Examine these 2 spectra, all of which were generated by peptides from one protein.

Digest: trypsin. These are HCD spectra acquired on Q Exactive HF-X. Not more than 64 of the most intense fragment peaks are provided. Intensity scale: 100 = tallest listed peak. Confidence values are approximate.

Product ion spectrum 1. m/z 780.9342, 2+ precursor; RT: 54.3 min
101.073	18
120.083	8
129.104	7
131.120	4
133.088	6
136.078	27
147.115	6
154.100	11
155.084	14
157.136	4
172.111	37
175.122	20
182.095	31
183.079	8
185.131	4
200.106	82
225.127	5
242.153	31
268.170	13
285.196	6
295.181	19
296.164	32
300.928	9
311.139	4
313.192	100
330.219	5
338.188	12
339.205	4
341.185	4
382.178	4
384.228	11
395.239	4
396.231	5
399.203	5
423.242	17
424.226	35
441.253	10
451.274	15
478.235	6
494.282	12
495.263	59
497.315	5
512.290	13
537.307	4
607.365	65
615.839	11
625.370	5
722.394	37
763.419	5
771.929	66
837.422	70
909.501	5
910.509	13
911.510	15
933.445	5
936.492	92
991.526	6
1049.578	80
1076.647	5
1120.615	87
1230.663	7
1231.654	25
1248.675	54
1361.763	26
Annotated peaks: 101.073 is a1 | 136.078 is imm Y | 157.136 is AI-CO internal | 172.111 is a2 | 175.122 is y1 | 182.095 is b2-H2O | 183.079 is b2-NH3 | 185.131 is AI internal | 200.106 is b2 | 242.153 is IQ internal | 285.196 is a3 | 295.181 is b3-H2O | 296.164 is b3-NH3 | 313.192 is b3 | 338.188 is y2 | 384.228 is AIQA internal | 423.242 is b4-H2O | 424.226 is b4-NH3 | 441.253 is b4 | 451.274 is y3 | 494.282 is b5-H2O | 495.263 is b5-NH3 | 512.290 is b5 | 607.365 is y5 | 615.839 is y11-H2O++ | 625.370 is b6 | 722.394 is y6 | 771.929 is parent-H2O++ | 837.422 is y7 | 936.492 is y8 | 1049.578 is y9 | 1120.615 is y10 | 1230.663 is y11-H2O | 1231.654 is y11-NH3 | 1248.675 is y11 | 1361.763 is y12
Ranking:
#1 QAIQALVDDGVLYR [99%]

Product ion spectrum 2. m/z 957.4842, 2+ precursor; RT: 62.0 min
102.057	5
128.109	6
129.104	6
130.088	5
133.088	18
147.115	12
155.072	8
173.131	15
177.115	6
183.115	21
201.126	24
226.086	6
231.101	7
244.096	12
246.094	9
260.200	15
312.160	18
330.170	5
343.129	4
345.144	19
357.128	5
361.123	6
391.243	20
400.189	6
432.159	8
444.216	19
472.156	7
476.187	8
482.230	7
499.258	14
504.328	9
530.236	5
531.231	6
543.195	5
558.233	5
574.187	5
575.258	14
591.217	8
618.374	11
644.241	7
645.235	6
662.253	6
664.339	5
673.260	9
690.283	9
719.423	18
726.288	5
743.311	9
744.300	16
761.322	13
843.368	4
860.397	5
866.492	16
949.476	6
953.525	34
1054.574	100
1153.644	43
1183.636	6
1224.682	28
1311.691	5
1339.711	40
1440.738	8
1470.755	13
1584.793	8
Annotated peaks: 102.057 is imm E | 129.104 is y1-H2O | 130.088 is y1-NH3 | 147.115 is y1 | 173.131 is a2 | 183.115 is b2-H2O | 201.126 is b2 | 226.086 is EN-H2O internal | 231.101 is TE internal | 244.096 is EN internal | 246.094 is NM internal | 260.200 is y2 | 312.160 is b3-H2O | 330.170 is b3 | 345.144 is TEN internal | 361.123 is NMD internal | 391.243 is y3 | 432.159 is NMDA internal | 444.216 is b4 | 476.187 is TENM internal | 504.328 is y4 | 558.233 is b5-NH3 | 575.258 is b5 | 618.374 is y5 | 673.260 is b6-NH3 | 690.283 is b6 | 719.423 is y6 | 743.311 is b7-H2O | 744.300 is b7-NH3 | 761.322 is b7 | 843.368 is b8-NH3 | 860.397 is b8 | 866.492 is y7 | 953.525 is y8 | 1054.574 is y9 | 1153.644 is y10 | 1224.682 is y11 | 1339.711 is y12 | 1470.755 is y13 | 1584.793 is y14
Ranking:
#1 VTENMDAVTSFTNLMLK [99%]

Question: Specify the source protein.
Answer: GntR family transcriptional regulator (BTBSAS_10168, A0A1D2KX73, Brochothrix thermosphacta).

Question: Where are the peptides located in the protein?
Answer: QAIQALVDDGVLYR (52-65), VTENMDAVTSFTNLMLK (78-94).

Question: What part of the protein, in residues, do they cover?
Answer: 13% of the sequence (31 out of 241 residues).